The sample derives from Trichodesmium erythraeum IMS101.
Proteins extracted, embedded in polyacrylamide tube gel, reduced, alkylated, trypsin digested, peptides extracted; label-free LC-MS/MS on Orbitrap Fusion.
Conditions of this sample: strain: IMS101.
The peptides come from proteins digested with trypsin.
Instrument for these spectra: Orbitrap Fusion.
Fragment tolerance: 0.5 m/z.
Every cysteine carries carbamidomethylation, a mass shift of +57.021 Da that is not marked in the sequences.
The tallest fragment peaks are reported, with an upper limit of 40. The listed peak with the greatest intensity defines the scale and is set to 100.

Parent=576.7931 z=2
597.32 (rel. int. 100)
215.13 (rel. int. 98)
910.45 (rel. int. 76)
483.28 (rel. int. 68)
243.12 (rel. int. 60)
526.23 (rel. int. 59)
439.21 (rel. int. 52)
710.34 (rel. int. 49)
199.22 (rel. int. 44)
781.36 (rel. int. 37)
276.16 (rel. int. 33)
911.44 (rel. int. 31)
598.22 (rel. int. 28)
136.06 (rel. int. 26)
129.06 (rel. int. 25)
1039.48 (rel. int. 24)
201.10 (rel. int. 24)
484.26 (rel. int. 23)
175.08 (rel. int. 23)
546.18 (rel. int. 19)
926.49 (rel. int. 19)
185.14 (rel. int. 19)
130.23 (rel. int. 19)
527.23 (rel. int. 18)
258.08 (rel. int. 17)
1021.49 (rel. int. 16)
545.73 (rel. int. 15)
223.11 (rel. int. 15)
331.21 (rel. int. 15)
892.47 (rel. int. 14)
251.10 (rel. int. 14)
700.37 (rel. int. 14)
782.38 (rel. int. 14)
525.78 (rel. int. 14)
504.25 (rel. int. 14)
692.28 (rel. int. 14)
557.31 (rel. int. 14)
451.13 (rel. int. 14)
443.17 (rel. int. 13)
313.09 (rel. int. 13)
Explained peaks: 276.16 -> y2, 439.21 -> y3, 526.23 -> y4, 597.32 -> y5, 710.34 -> y6, 781.36 -> y7, 910.45 -> y8, 1039.48 -> y9, 243.12 -> b2, 443.17 -> b4, 129.06 -> y1-H2O, 258.08 -> y2-H2O, 692.28 -> y6-H2O, 892.47 -> y8-H2O, 1021.49 -> y9-H2O, 215.13 -> a2, 136.06 -> imm Y, 527.23 -> y4 M+1, 598.22 -> y5 M+1, 782.38 -> y7 M+1, 911.44 -> y8 M+1
Suggested sequence: LEEAIASYEK - 0.99
Mods: none
Calculated monoisotopic mass: 1151.5710 Da
Error: +0.5 ppm
Share of listed intensity explained: 67%
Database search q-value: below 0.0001
Protein: Tetratricopeptide TPR_2 (Tery_3239, Q10ZH0)
Stretches of unproven order: E9-K10